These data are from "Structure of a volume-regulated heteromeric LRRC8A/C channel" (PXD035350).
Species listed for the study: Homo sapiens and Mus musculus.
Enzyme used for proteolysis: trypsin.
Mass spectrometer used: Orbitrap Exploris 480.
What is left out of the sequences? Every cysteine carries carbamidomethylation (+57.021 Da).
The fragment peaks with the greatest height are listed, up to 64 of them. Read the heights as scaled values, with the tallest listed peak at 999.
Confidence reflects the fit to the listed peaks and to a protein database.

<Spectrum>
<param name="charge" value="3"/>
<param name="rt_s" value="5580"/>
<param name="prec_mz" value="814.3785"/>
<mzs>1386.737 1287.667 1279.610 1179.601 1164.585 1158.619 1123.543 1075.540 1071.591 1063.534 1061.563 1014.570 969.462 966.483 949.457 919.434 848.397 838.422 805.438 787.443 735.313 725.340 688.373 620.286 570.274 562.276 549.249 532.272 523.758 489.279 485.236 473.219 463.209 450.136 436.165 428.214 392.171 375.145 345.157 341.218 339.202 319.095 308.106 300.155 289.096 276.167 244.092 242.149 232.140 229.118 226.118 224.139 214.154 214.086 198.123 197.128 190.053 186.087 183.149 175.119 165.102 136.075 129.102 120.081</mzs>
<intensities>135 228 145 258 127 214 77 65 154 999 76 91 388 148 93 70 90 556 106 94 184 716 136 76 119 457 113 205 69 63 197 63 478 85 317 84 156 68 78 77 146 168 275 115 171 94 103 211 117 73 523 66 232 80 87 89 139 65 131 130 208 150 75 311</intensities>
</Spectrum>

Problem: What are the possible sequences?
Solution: {"FCQIADLANEDTPQLYVACGR": "99%"}

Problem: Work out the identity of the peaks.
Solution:
Imm-F 120.081
Imm-Y 136.075
y1 175.119
int(AN) 186.087
int(PQ-CO) 198.123
int(QI-CO) 214.154
int(PQ) 226.118
int(DL) 229.118
y2 232.140
int(QI) 242.149
int(NE) 244.092
int(CQ) 289.096
int(IAD) 300.155
b2 308.106
int(PQL) 339.202
y3-NH3 375.145
y3 392.171
int(QIAD) 428.214
b3 436.165
y4 463.209
int(CQIA) 473.219
y9-NH3++ 523.758
y9++ 532.272
b4 549.249
y5 562.276
b5 620.286
y6 725.340
b6 735.313
y7 838.422
b7 848.397
b8 919.434
y8-NH3 949.457
y8 966.483
y9 1063.534
y10 1164.585
y11 1279.610

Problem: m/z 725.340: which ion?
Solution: m/z: 725.340 | Ion: y6 | Description: the last 6 residues (YVACGR), charge 1+

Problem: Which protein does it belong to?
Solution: Splicing factor 3B subunit 3 (SF3B3, Q15393, Homo sapiens), residues 409 to 429 (shared; other genes: 1).

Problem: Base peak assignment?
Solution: It is y9 at m/z 1063.534: the last 9 residues (PQLYVACGR), charge 1+.

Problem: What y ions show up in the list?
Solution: y1, y2, y3, y4, y5, y6, y7, y8, y9, y10 and y11.